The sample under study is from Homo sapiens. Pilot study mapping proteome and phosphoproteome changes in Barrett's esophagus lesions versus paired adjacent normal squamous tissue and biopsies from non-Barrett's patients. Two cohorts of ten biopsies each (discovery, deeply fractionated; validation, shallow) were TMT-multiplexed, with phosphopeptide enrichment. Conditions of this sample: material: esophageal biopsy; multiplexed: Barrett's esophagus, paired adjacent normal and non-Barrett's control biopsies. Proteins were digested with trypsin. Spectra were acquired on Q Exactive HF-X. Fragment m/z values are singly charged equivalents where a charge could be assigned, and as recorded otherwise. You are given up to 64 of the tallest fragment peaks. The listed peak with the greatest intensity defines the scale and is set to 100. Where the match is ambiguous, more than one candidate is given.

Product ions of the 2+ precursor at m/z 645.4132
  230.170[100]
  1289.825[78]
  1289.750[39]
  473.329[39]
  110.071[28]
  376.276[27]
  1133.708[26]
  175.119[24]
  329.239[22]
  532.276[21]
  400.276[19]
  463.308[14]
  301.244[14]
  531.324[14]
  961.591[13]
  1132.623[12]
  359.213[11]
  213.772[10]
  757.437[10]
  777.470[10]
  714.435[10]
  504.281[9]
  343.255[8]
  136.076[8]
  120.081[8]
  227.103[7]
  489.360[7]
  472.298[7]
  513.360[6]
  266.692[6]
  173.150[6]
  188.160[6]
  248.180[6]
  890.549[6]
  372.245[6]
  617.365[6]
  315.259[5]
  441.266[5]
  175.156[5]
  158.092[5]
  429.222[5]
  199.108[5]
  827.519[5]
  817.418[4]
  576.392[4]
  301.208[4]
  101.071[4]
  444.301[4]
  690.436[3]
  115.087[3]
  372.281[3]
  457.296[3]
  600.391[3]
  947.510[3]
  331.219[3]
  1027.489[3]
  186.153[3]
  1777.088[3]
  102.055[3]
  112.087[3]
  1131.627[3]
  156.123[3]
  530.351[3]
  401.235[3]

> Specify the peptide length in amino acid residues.
Number of residues: 8.

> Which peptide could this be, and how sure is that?
[+229.1629]-VALSNISK[+229.1629] (0.99)

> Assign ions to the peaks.
376.276,y1
463.308,y2
576.392,y3
690.436,y4
777.470,y5
890.549,y6
961.591,y7
329.239,b1
400.276,b2
513.360,b3
600.391,b4
714.435,b5
827.519,b6
301.244,a1
372.281,a2
1289.825,precursor
230.170,cleaved tag